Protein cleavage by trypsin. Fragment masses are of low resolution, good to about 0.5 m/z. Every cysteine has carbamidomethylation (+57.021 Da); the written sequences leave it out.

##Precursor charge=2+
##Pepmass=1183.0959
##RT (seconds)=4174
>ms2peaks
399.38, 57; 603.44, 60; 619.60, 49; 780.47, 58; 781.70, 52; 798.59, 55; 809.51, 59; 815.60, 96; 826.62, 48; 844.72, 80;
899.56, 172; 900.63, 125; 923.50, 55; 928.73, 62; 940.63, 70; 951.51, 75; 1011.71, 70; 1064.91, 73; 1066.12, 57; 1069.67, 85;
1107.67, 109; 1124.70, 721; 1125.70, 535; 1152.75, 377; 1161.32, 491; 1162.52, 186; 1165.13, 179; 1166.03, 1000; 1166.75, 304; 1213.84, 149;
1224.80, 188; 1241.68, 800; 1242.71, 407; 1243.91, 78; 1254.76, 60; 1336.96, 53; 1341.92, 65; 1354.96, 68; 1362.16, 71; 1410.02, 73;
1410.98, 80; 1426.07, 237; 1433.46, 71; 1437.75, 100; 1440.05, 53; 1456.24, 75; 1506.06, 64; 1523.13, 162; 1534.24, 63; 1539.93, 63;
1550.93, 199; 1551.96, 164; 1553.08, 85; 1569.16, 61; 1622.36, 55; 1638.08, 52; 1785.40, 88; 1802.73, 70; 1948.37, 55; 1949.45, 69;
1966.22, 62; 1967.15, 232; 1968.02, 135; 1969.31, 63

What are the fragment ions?
399.38 -> b3; 809.51 -> b6-NH3; 815.60 -> y6; 826.62 -> b6; 923.50 -> b7-NH3; 928.73 -> y7; 940.63 -> b7; 1011.71 -> b8; 1107.67 -> y9-NH3; 1124.70 -> y9; 1125.70 -> y9+i; 1213.84 -> a10; 1224.80 -> b10-NH3; 1241.68 -> b10; 1242.71 -> b10+i; 1336.96 -> y11-H2O; 1354.96 -> y11; 1426.07 -> y12; 1437.75 -> b12; 1539.93 -> y13; 1550.93 -> b13; 1551.96 -> b13+i; 1638.08 -> b14; 1967.15 -> y16; 1968.02 -> y16+i

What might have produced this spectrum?
1. RLETYYNATEPVISFYDKR - 0.99